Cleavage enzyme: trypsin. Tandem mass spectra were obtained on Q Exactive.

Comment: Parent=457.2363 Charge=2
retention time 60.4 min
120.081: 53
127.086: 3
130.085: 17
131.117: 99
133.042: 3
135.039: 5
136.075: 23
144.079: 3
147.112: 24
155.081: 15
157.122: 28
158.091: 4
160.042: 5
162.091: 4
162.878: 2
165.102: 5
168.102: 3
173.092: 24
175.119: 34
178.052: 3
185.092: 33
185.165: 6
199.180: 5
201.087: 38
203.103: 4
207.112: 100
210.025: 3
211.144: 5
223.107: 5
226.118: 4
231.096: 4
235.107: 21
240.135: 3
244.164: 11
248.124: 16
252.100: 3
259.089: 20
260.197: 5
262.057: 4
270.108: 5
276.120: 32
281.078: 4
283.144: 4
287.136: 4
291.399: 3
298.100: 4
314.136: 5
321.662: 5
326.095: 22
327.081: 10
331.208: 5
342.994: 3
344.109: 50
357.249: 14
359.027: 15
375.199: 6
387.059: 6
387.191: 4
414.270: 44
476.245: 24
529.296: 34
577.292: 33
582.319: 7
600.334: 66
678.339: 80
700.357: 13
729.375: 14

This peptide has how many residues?
9 amino acid residues.

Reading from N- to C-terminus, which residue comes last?
Lysine [K].

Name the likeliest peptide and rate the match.
[Acetyl]-AAEADGPLK (confidence 0.99)

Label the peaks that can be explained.
y1-NH3 at 130.085 | y1 at 147.112 | b2 at 185.092 | y2 at 260.197 | internal DGP at 270.108 | b3 at 314.136 | y3 at 357.249 | y4 at 414.270 | y5 at 529.296 | y6-H2O at 582.319 | y6 at 600.334 | y7 at 729.375

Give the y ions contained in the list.
y1, y2, y3, y4, y5, y6 and y7.